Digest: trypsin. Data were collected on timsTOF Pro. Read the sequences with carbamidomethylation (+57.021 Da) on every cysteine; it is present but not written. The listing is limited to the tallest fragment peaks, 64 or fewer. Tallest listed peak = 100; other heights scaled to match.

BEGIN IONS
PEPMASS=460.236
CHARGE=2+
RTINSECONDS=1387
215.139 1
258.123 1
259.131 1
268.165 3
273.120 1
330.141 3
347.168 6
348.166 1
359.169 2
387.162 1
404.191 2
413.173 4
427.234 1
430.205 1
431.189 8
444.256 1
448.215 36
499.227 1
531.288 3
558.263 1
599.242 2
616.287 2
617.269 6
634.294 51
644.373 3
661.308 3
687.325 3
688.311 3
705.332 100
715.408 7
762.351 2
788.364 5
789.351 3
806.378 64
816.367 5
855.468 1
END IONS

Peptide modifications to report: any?
No reportable modification.

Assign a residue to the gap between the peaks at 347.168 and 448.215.
Observed difference: 101.047. Matching residue: threonine (T). Residue mass: 101.048.

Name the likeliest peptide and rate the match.
  ITAWTGDR 0.99

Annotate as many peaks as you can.
705.332 [y6] | 806.378 [y7] | 634.294 [y5] | 448.215 [y4] | 431.189 [y4-NH3] | 617.269 [y5-NH3] | 347.168 [y3] | 788.364 [y7-H2O] | 268.165 [b3-H2O] | 330.141 [y3-NH3] | 687.325 [y6-H2O] | 688.311 [y6-NH3] | 789.351 [y7-NH3] | 616.287 [y5-H2O] | 359.169 [int TAW] | 215.139 [b2] | 273.120 [y2-NH3] | 430.205 [y4-H2O] | 258.123 [int AW]

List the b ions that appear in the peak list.
b2.

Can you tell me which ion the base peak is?
At m/z 705.332 the ion is y6, which denotes the last 6 residues (AWTGDR), charge 1+.

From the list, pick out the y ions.
y3, y4, y5, y6 and y7.

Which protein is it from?
Large ribosomal subunit protein uL1 (rplA, B8H0P3), residues 8 to 15.